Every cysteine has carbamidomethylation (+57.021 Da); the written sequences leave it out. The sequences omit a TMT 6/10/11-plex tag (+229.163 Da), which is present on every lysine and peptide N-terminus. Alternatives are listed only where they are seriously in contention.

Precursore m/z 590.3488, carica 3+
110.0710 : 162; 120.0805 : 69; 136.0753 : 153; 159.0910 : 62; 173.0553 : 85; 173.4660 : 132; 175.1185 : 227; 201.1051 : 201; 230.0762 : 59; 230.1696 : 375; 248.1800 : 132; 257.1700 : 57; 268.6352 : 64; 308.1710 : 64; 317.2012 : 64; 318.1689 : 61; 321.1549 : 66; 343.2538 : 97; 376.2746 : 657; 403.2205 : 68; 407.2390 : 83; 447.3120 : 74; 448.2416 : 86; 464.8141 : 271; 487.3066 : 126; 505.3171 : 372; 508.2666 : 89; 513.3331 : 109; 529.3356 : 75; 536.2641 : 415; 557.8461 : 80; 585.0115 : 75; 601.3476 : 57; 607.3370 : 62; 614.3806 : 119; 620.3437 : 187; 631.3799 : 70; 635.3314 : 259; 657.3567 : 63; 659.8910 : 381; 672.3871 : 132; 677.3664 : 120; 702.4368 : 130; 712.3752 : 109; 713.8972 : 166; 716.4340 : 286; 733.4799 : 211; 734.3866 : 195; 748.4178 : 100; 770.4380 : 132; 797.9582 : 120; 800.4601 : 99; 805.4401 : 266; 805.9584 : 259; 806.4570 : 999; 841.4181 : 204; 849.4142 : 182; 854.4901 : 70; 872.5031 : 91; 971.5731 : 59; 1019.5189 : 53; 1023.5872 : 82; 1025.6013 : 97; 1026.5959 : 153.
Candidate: IIKDEGFGLYR
Estimated confidence: 0.99
Competing matches: none
PTMs: only the fixed ones | Chemical formula: C77[13C]8H135N17[15N]2O21 | Theoretical neutral mass: 1768.0289 Da | Mass error: -2.4 ppm | Backbone bonds with an ion: 9 of 10 | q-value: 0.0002 | Protein match: Mitochondrial carrier protein (CTHT_0007260, G0RYM9) | Neutral mass: 1768.025 Da
Ion assignments: {"y1": 175.1185, "y6": 712.3752, "y7": 841.4181, "y9²⁺": 657.3567, "y10²⁺": 713.8972, "b1": 343.2538, "b4²⁺": 464.8141, "b5²⁺": 529.3356, "b6²⁺": 557.8461, "b7²⁺": 631.3799, "b8²⁺": 659.8910, "b9²⁺": 716.4340, "b10²⁺": 797.9582, "y2-NH3": 321.1549, "immonium F": 120.0805, "immonium Y": 136.0753, "intact tag": 230.1696}

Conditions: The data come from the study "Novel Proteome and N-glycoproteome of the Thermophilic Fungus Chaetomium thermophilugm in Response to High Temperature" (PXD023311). Sample species: Thermochaetoides thermophila. The study asks how the thermophilic fungus Chaetomium thermophilum adapts to high temperature. Mycelia grown for 3 days at the minimum, optimum and maximum growth temperatures (30, 50 and 55 °C) were compared by TMT-labelled quantitative proteomics and HILIC-enriched N-glycoproteomics. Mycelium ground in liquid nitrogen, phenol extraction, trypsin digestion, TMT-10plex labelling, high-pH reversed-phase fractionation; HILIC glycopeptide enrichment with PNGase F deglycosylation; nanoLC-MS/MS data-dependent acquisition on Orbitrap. Sample details: strain: CGMCC 3.17990; material: mycelium; medium: CCM medium; time: 3 days growth; temperature: 30, 50 and 55 °C mixed in one TMT set; fraction: 9. Protease: trypsin. Acquisition: HCD on Q Exactive Plus.